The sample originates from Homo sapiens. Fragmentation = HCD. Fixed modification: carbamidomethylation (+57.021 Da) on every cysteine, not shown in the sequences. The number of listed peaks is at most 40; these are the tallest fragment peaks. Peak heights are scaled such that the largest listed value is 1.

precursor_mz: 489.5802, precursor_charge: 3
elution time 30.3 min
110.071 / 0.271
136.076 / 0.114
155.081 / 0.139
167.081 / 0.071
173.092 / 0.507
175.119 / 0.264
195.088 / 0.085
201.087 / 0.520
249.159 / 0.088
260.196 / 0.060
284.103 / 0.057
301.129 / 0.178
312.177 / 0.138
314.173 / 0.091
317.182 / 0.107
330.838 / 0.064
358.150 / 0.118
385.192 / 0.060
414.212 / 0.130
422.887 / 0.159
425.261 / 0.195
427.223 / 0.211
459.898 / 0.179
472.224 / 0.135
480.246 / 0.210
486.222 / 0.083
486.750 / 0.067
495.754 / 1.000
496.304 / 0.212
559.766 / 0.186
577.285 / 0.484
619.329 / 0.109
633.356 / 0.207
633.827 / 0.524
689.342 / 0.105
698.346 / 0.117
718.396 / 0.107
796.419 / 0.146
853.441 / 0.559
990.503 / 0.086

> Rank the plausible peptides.
AELYHGYHAIHR, very strong

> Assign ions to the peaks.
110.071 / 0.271 [immonium H]
136.076 / 0.114 [immonium Y]
155.081 / 0.139 [unknown]
167.081 / 0.071 [unknown]
173.092 / 0.507 [a2]
175.119 / 0.264 [y1]
195.088 / 0.085 [HG internal]
201.087 / 0.520 [b2]
249.159 / 0.088 [unknown]
260.196 / 0.060 [unknown]
284.103 / 0.057 [unknown]
301.129 / 0.178 [YH internal]
312.177 / 0.138 [y2]
314.173 / 0.091 [b3]
317.182 / 0.107 [y5++]
330.838 / 0.064 [unknown]
358.150 / 0.118 [YHG internal]
385.192 / 0.060 [y9+++]
414.212 / 0.130 [LYH internal]
422.887 / 0.159 [y10+++]
425.261 / 0.195 [y3]
427.223 / 0.211 [y7++]
459.898 / 0.179 [unknown]
472.224 / 0.135 [unknown]
480.246 / 0.210 [unknown]
486.222 / 0.083 [b8++]
486.750 / 0.067 [unknown]
495.754 / 1.000 [y8++]
496.304 / 0.212 [y4]
559.766 / 0.186 [unknown]
577.285 / 0.484 [y9++]
619.329 / 0.109 [unknown]
633.356 / 0.207 [y5]
633.827 / 0.524 [y10++]
689.342 / 0.105 [y11-H2O++]
698.346 / 0.117 [y11++]
718.396 / 0.107 [unknown]
796.419 / 0.146 [y6]
853.441 / 0.559 [y7]
990.503 / 0.086 [y8]